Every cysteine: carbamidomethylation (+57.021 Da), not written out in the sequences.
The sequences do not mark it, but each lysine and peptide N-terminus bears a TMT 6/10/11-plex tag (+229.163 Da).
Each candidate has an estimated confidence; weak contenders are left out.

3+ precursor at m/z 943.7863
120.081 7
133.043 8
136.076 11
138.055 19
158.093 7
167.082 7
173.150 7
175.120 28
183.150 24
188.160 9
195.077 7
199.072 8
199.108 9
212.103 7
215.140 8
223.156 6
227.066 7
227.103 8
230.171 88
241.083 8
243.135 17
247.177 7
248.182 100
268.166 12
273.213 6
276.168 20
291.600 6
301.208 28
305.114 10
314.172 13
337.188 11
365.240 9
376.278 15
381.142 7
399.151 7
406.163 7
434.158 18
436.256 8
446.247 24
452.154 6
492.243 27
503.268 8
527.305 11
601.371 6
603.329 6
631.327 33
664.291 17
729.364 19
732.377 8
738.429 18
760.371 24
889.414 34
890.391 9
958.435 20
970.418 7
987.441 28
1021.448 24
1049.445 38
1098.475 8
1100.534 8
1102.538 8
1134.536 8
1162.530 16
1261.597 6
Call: SEGQEECLVPLGSVQPPEGDSETR
Confidence: 99%
Modifications: only the fixed ones
Molecular formula: C114[13C]4H190N31[15N]O46S
Calculated monoisotopic mass: 2828.3337 Da
Bond coverage: 14 of 23
Protein match: DDB1- and CUL4-associated factor 6 (Dcaf6, A0A8I5ZQH9)
Position in protein: 592-615
Observed mass: 2828.337 Da
Fragment matches:
175.120	y1 +R
276.168	y2 +T
492.243	y4 +SE
664.291	y6 +GD
890.391	y8 +PE
987.441	y9 +P
446.247	b2 +SE
503.268	b3 +G
631.327	b4 +Q
760.371	b5 +E
889.414	b6 +E
1049.445	b7 +C
1162.530	b8 +L
1261.597	b9 +V
158.093	y1-NH3
970.418	y9-NH3
1098.475	y10-NH3
603.329	a4
732.377	a5
1021.448	a7
1134.536	a8
268.166	internal PLG
399.151	internal PEGD
133.043	Imm-C(cam)
230.171	cleaved tag

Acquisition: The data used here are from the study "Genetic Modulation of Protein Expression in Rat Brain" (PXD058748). Sampled organism(s): Rattus norvegicus. Recorded for this sample: material: whole brain. Proteins were cut into peptides with trypsin. The fragmentation method was HCD, and the measurements were made on Orbitrap Fusion.